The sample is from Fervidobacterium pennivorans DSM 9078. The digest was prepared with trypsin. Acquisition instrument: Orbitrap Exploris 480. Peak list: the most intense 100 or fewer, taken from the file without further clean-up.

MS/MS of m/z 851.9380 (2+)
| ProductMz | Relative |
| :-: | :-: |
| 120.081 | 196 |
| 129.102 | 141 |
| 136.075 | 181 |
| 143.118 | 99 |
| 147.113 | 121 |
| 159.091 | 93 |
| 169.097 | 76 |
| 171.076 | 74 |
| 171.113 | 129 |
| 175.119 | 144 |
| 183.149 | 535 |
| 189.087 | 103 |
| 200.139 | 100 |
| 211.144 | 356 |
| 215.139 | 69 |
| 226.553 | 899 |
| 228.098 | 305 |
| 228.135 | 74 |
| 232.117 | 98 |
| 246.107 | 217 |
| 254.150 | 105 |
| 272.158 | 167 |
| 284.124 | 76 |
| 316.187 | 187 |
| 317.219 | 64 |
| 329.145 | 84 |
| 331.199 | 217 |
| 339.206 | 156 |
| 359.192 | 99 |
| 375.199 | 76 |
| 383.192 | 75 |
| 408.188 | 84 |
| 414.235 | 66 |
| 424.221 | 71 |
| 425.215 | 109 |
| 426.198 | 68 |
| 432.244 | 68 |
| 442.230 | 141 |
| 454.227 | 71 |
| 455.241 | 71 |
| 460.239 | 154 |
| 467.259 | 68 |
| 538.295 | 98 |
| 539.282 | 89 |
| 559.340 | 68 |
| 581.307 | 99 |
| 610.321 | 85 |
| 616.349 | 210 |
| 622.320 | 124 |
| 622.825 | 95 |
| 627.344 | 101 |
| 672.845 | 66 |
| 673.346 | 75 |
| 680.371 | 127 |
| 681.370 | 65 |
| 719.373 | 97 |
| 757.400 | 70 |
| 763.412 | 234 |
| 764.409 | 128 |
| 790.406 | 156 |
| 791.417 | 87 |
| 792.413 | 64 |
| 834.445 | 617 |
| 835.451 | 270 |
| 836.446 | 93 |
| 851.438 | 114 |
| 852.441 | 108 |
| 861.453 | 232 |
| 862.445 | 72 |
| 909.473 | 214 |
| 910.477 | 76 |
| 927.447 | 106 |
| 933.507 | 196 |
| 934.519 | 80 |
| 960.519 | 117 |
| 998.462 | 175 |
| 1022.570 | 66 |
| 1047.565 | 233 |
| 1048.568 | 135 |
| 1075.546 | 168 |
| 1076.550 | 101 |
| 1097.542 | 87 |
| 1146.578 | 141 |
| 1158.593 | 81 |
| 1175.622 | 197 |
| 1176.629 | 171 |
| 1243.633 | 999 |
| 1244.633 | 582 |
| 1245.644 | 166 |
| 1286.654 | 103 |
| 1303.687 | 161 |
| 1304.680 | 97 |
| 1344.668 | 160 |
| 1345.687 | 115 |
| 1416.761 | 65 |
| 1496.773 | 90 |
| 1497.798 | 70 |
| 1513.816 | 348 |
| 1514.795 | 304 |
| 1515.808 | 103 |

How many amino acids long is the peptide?
17 residues in total.

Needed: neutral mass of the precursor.
The calculation (m/z − 1.00728) × 2 returns 1701.861 Da.

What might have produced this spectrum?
{"STGLTPADVAAC(+57.02)LEAVK": 0.99}

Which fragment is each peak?
1243.633 -> y12, 1244.633 -> y12+i, 228.098 -> b3-18, 1514.795 -> y15, 861.453 -> y8, 246.107 -> b3, 331.199 -> a4, 1075.546 -> y10, 272.158 -> int(TGL), 1245.644 -> y12+2i, 1344.668 -> y13, 790.406 -> y7, 460.239 -> b5, 442.230 -> b5-18, 1146.578 -> y11, 129.102 -> y1-18, 622.320 -> y12^2, 147.113 -> y1, 960.519 -> y9, 254.150 -> int(TGL-18), 1515.808 -> y15+i, 189.087 -> b2, 1076.550 -> y10+i, 359.192 -> b4, 719.373 -> y6, 622.825 -> y12^2+i, 1496.773 -> y15-18, 539.282 -> b6-18, 610.321 -> b7-18, 284.124 -> int(PAD), 383.192 -> int(PADV), 673.346 -> y13^2+i, 171.076 -> b2-18, 454.227 -> int(PADVA), 432.244 -> a5, 559.340 -> y5, 672.845 -> y13^2, 317.219 -> y3

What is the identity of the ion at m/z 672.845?
For m/z 672.845, the assignment is y13^2: the last 13 residues (TPADVAACLEAVK), charge 2+.

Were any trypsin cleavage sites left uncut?
No missed cleavages.

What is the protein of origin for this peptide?
8-amino-7-ketopelargonate synthase (Ferpe_1636, H9UDV1), residues 272 to 288.